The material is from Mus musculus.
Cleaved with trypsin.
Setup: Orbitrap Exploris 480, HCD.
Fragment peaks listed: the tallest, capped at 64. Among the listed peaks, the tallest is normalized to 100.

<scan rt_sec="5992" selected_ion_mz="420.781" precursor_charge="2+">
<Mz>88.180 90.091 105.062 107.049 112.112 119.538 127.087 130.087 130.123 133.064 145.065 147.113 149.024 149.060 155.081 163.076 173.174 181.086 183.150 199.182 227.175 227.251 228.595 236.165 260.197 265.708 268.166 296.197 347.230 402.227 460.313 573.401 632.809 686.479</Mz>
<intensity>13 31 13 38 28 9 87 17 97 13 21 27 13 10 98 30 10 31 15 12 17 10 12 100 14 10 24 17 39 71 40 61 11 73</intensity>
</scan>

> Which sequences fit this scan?
GPLLISLK 99%

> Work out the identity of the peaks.
b2 at 155.081 | a2 at 127.087 | y6 at 686.479 | y5 at 573.401 | y4 at 460.313 | y3 at 347.230 | y1 at 147.113 | b3 at 268.166 | y1-NH3 at 130.087 | int LL at 227.175 | y2 at 260.197 | int LL-CO at 199.182

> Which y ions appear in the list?
y1, y2, y3, y4, y5 and y6.

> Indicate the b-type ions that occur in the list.
b2 and b3.